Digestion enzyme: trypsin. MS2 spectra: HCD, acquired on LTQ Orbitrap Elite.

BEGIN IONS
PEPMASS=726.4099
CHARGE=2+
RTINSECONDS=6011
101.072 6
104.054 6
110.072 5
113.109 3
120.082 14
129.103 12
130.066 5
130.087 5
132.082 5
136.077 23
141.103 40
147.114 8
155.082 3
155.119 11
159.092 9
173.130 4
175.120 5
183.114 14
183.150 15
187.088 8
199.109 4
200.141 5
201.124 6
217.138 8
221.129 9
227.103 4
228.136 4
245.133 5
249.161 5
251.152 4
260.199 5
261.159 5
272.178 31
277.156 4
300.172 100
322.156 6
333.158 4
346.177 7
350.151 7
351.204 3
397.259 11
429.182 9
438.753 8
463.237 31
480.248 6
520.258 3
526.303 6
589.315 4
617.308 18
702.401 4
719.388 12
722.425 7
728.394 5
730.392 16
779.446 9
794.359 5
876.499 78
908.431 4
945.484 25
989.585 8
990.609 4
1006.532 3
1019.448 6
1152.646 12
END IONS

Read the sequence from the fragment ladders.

The neutral mass is 1450.805 Da for the 2+ precursor at m/z 726.4099.

Here is the y series, read from the C-terminus and starting from water plus a proton (19.018):
y1 147.114: +128.096 = K
y2 260.199: +113.085 = L/I
y3 397.259: +137.060 = H
y4 526.303: +129.044 = E
y6 722.425: +196.122 = a gap (could be P + V, in either order)
y7 779.446: +57.021 = G
y8 876.499: +97.053 = P
y9 989.585: +113.086 = L/I
y10 1152.646: +163.061 = Y
End of the y ladder to MH+: 299.17 = a gap (could be L/I + W, in either order)

Reading from the N-terminal end, the b series starts at a proton (1.007):
b2 300.172: +299.165 = a gap (could be L/I + W, in either order)
b3 463.237: +163.065 = Y
b(n) 730.392: +267.155 = a gap (residues unknown)

Partial sequence: <299.165>YLPG<196.122>EHLK. Leu and Ile weigh the same, so both are written L.

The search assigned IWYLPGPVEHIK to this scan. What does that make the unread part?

IW accounts for the 299.165 gap (calc. 299.163).
PV accounts for the 196.122 gap (calc. 196.121).
Total: 1450.797 Da calculated, 1450.805 Da from the precursor.

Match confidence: confident
Explained peaks:
147.114 y1
260.199 y2
397.259 y3
526.303 y4
722.425 y6
779.446 y7
876.499 y8
438.753 y8++
989.585 y9
1152.646 y10
300.172 b2
463.237 b3
730.392 b6
129.103 y1-H2O
130.087 y1-NH3
272.178 a2
702.401 a6
155.082 PG internal
249.161 YL-CO internal
251.152 HI internal
277.156 YL internal
322.156 WY-CO internal
350.151 WY internal
351.204 PGPV internal
480.248 PGPVE internal
617.308 PGPVEH internal
110.072 immonium H
136.077 immonium Y
159.092 immonium W